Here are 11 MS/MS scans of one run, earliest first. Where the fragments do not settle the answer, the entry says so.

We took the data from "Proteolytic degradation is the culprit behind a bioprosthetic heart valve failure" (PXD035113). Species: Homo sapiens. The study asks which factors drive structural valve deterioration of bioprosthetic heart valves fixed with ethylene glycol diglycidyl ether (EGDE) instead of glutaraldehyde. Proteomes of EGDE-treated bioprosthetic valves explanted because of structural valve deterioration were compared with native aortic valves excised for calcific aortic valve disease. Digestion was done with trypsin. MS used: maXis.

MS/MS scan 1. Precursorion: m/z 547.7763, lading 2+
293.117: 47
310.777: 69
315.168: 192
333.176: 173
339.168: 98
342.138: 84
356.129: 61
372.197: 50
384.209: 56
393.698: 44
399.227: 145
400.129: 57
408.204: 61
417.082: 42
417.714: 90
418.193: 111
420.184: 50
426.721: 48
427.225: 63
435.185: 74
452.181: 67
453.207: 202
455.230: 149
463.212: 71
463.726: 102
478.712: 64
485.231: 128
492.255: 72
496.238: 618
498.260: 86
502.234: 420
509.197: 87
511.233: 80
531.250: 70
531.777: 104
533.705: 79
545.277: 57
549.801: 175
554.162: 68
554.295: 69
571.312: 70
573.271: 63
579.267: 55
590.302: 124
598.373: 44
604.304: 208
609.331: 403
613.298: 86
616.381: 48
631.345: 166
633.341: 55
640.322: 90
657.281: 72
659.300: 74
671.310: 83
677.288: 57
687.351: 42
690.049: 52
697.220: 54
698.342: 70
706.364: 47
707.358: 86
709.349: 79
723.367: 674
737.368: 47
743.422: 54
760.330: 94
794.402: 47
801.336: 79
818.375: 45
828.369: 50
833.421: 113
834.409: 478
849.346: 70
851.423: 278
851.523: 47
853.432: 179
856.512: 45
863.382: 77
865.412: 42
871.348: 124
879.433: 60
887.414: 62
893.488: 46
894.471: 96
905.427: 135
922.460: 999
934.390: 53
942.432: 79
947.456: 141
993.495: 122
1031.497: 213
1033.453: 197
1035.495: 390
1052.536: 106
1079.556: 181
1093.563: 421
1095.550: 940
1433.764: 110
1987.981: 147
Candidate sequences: {"TAAQNLYE[Carbamidomethyl]K": "65%", "TAAQNLYEK[Carbamidomethyl]": "10%"}
The doubt is over which residue is modified.
Fragment ions (best match):
y7 922.460
y5 723.367
y3 496.238
y6 851.423
y2-H2O 315.168
y2 333.176
y7-NH3 905.427
y8 993.495

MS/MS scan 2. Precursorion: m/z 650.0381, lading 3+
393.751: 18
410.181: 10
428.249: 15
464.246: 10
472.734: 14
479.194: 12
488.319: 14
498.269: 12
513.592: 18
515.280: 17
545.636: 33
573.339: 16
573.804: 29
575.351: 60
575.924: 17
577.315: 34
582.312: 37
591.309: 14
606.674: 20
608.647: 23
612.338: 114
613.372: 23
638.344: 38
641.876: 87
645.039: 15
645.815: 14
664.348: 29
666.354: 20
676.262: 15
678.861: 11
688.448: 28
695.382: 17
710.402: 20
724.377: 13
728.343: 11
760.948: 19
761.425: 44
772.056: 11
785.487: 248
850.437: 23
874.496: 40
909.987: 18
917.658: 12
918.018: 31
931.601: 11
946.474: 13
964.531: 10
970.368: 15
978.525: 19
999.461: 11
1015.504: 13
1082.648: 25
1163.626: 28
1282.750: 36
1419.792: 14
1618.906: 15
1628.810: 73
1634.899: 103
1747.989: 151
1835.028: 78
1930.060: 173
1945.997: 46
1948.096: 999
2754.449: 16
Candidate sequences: {"LSINTHPSQK[Carbamidomethyl]PLSITVR": "75%"}
Fragment ions:
precursor 1948.096
y7 785.487
y15 1747.989
y16^3+ 612.338
y14 1634.899
y11^2+ 641.876
y16 1835.028
y5 575.351
y15^2+ 874.496
b10^2+ 582.312
y11 1282.750
y14^3+ 545.636
y16^2+ 918.018
b10-NH3^2+ 573.804
b10 1163.626
y6 688.448
b8 850.437
b6 666.354
y12^2+ 710.402
b4 428.249
y12 1419.792
y4 488.319
int PSQK[Carbamidomethyl] 498.269
b12-NH3^2+ 678.861

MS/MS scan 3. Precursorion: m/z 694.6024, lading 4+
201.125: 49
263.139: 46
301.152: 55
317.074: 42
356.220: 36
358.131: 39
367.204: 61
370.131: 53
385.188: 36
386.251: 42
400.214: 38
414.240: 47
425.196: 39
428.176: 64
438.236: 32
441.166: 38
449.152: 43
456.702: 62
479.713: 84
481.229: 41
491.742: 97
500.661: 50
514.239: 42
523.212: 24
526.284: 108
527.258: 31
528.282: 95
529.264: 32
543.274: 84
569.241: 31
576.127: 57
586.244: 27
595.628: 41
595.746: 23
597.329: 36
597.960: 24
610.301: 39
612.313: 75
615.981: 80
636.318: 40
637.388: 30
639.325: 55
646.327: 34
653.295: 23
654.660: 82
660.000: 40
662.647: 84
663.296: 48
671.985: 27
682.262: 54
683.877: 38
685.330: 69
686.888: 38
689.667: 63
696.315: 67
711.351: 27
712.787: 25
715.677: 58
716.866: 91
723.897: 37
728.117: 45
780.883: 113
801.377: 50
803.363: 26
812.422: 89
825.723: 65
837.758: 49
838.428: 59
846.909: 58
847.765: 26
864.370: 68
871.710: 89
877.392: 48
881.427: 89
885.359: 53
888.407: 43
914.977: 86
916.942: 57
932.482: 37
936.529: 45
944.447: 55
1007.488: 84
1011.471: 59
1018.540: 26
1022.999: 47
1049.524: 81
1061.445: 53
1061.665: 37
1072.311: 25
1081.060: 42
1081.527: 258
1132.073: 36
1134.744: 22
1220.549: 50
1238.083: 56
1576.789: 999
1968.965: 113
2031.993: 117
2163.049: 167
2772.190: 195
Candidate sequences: {"SLLSNVEGDNAVPM[Oxidation]QHNNRPTQPLK": "15%", "SLLSNVEGDNAVPMQHNNRPTQP[Oxidation]LK": "10%"}
The doubt is over which residue is modified.
Fragment ions (best match):
y13 1576.789
y19^2+ 1081.527
y19-CH4SO^2+ 1049.524
y14^2+ 838.428
b10-H2O 1011.471
int SNV 301.152
b2 201.125
y8-NH3 936.529
b6-NH3 597.329

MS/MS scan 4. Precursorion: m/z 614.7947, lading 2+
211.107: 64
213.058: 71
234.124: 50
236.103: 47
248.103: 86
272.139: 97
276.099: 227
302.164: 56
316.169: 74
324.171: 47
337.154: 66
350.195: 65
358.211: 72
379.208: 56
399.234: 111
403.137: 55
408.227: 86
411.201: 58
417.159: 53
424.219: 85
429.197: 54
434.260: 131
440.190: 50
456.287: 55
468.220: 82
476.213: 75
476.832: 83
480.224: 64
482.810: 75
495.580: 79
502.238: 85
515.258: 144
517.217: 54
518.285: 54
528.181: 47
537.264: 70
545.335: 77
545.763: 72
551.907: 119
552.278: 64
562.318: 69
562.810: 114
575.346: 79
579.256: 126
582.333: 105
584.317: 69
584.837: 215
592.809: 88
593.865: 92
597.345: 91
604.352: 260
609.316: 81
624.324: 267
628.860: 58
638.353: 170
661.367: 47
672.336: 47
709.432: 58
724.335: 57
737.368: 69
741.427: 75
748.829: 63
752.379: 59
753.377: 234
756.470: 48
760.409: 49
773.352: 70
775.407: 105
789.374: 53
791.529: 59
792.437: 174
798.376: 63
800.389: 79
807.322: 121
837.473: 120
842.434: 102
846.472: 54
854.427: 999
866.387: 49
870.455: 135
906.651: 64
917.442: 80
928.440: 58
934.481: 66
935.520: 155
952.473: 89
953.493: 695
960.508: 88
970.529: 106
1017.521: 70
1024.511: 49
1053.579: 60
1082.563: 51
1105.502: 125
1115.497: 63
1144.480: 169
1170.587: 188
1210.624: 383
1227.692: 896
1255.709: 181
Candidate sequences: {"GW[Dioxidation]VTDGFSSLK": "90%"}
PTMs: dioxidation on W2
Calculated monoisotopic mass: 1227.5772 Da
Intensity explained: 23%
Cleavages seen: 5 of 10
Fragment ions:
y8 854.427
y9 953.493
y7 753.377
b2 276.099
y6 638.353
y4 434.260
a2 248.103
b4 476.213

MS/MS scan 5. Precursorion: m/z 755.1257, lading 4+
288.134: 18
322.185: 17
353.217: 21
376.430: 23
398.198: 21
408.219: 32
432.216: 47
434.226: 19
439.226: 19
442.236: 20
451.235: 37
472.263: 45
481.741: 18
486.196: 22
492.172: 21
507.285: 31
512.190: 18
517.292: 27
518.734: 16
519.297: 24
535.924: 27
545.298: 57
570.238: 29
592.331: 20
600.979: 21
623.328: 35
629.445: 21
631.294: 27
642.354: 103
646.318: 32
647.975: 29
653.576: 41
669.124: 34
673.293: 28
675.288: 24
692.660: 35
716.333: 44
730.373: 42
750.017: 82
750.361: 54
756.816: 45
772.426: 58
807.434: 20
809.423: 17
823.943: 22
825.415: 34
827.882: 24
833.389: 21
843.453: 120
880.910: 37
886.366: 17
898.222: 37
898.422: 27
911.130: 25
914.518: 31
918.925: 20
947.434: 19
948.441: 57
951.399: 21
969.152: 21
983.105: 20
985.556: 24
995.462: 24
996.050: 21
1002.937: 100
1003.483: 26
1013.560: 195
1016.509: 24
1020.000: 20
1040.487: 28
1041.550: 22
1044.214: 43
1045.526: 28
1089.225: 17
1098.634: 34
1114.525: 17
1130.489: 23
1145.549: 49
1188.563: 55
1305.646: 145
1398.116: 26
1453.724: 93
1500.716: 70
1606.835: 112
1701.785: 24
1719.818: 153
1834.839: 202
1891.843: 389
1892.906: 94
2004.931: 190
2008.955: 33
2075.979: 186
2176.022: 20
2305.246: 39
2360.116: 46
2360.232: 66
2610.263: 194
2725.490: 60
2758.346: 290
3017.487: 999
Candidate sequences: not identified

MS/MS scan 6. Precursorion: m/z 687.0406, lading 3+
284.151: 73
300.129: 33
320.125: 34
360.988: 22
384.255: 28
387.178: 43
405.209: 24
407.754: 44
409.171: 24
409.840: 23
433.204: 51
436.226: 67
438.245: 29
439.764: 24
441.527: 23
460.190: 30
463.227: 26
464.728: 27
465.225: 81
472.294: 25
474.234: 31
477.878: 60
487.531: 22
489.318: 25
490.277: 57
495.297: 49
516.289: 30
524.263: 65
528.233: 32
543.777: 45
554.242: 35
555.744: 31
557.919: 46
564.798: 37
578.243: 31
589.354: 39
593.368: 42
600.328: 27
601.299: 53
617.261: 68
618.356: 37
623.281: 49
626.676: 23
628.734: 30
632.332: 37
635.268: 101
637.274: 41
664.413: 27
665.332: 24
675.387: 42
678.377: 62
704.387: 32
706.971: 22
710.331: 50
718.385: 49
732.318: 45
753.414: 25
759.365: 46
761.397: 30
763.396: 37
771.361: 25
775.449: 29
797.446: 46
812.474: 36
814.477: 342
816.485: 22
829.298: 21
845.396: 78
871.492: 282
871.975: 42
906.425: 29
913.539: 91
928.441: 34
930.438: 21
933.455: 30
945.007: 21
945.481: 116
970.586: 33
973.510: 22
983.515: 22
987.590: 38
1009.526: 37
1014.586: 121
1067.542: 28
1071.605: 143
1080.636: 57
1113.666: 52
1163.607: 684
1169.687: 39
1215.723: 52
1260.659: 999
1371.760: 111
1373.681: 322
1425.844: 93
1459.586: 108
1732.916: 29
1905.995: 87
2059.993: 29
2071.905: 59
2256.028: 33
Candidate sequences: {"[Carbamidomethyl]-LFDSDPITVTVPVEVSRK": "70%"}
Fragment ions:
y7 814.477
y9 1014.586
b5 635.268
y8 913.539
b7 845.396
b5-H2O 617.261
y10 1113.666
b3 433.204
y7-NH3 797.446
b6 732.318
y5 618.356
b8-H2O 928.441
y12^2+ 664.413
y4-NH3 472.294
y4 489.318
a3 405.209
y17^2+ 945.007

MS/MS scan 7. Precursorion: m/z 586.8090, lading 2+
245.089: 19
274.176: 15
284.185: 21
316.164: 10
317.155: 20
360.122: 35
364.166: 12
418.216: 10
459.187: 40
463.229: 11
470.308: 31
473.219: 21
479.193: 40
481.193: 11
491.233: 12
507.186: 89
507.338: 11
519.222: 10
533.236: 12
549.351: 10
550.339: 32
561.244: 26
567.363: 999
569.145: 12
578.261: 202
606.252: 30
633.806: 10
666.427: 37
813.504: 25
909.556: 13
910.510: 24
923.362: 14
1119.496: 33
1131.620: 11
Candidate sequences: {"D[Dehydrated]FDFVPPVVR": "55%", "DFD[Dehydrated]FVPPVVR": "35%"}
The doubt is over which residue is modified.
Fragment ions (best match):
y5 567.363
a5 578.261
b4 507.186
a4 479.193
y6 666.427
b3 360.122
y5-NH3 550.339
y4 470.308
b5 606.252
y7 813.504
y8-H2O 910.510
y5^2+ 284.185
b2 245.089

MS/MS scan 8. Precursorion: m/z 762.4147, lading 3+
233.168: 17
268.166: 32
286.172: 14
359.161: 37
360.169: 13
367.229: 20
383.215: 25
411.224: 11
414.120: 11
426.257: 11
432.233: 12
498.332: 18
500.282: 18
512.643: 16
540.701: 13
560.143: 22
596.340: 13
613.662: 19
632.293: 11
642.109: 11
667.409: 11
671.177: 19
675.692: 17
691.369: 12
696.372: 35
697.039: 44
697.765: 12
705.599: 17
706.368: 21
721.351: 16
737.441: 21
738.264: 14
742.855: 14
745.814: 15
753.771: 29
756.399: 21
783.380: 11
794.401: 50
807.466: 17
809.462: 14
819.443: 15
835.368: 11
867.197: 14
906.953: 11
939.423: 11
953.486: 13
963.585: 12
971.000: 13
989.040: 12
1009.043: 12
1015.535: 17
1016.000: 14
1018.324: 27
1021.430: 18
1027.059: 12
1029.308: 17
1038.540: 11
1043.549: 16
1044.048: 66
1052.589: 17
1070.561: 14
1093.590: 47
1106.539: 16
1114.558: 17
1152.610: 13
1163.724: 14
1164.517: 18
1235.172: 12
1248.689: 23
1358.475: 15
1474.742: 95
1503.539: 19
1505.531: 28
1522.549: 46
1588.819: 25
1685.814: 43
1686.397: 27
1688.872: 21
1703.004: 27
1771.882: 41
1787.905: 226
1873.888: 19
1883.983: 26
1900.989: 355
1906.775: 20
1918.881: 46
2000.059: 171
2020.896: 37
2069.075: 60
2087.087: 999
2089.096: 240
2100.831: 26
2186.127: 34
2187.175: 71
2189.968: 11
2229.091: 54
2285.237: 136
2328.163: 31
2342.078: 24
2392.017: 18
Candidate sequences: {"VVSVLTVLH[Carbamidomethyl]QDWLNGKEYK": "25%", "VVSVLTVLHQD[Carbamidomethyl]WLNGKEYK": "10%"}
The doubt is over which residue is modified.
Fragment ions (best match):
y17 2087.087
y15 1900.989
y14 1787.905
y16 2000.059
precursor 2285.237
y17^2+ 1044.048
y17-H2O 2069.075
y12^2+ 794.401
y18^2+ 1093.590
y17^3+ 696.372
y18 2186.127
b3-H2O 268.166
y15-NH3 1883.983
b11 1248.689
precursor-H2O^3+ 756.399
b4-H2O 367.229
b5 498.332
y6-NH3 721.351
b3 286.172
y10-NH3^2+ 632.293

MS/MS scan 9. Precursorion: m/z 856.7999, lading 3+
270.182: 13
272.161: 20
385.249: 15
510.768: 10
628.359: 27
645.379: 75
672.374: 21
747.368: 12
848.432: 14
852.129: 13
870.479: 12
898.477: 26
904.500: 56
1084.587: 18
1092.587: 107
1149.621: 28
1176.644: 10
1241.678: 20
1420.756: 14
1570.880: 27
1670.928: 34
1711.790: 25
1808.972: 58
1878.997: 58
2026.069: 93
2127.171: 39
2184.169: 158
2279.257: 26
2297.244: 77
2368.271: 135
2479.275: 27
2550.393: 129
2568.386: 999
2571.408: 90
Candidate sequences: {"SLALGTFAHTPALASLGLSN[Deamidated]NRLSR": "85%"}
PTMs: deamidation on N20
Calculated monoisotopic mass: 2567.3820 Da
Intensity explained: 83%
Cleavages seen: 10 of 24
Fragment ions:
precursor 2568.386
y21 2184.169
y23 2368.271
y21^2+ 1092.587
y19 2026.069
y22 2297.244
y5 645.379
b19 1808.972
y18 1878.997
y17^2+ 904.500
y20 2127.171
y16 1670.928
b12-H2O 1149.621
y5-NH3 628.359
y22-H2O 2279.257
b9 898.477
b7-H2O 672.374
b3 272.161
b4 385.249
b15-H2O 1420.756

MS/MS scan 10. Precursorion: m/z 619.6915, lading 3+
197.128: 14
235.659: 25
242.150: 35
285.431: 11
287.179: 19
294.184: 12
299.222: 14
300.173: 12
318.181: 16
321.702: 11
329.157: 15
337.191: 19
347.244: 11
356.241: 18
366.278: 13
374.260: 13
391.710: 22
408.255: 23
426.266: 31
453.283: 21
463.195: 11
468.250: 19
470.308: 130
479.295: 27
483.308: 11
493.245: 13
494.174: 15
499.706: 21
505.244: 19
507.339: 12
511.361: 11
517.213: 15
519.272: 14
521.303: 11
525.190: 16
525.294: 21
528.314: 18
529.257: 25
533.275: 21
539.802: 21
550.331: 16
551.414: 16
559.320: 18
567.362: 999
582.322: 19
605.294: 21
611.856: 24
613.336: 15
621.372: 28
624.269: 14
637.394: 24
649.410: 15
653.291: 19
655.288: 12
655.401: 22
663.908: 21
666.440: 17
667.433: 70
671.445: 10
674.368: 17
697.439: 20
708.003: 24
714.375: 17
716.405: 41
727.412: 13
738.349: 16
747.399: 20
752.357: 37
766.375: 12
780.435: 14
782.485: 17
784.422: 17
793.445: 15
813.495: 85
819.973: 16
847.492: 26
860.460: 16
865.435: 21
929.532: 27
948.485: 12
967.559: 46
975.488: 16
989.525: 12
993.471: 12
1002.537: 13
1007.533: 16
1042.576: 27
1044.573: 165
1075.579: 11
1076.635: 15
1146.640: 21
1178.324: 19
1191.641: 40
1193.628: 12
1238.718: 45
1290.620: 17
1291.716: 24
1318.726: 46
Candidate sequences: {"ALLQLKDFDFVPPVVR": "99%"}
PTMs: none
Calculated monoisotopic mass: 1856.0560 Da
Intensity explained: 55%
Cleavages seen: 9 of 15
Fragment ions:
y5 567.362
b9 1044.573
y4 470.308
y7 813.495
y11 1318.726
y12^2+ 716.405
b10 1191.641
int LQ 242.150
b4 426.266
b8 929.532
y4^2+ 235.659
b4-H2O 408.255
y4-NH3 453.283
b7 782.485
y6 666.440
y5-NH3 550.331
y6-NH3 649.410
int VP 197.128
y13^2+ 780.435
int VPP 294.184
y9 1075.579

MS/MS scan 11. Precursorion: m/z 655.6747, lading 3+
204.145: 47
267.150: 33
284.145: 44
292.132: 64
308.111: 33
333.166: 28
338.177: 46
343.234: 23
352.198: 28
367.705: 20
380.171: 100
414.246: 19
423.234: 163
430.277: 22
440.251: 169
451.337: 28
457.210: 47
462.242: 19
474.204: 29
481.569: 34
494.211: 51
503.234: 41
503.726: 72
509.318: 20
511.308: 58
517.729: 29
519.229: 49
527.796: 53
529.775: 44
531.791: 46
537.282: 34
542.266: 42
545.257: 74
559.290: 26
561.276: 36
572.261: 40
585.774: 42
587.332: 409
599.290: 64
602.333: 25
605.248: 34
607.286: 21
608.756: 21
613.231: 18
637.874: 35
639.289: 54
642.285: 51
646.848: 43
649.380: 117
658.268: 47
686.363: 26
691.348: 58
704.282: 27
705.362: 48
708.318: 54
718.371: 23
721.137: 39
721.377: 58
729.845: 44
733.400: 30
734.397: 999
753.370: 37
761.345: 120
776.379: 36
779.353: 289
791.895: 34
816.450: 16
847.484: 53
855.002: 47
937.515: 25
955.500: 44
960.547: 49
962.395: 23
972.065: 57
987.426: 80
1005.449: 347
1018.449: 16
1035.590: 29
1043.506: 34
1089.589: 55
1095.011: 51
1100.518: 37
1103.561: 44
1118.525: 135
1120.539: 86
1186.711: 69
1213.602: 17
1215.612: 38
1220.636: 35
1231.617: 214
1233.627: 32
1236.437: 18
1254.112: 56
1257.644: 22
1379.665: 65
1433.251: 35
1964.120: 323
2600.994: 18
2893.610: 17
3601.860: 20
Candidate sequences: no peptide assigned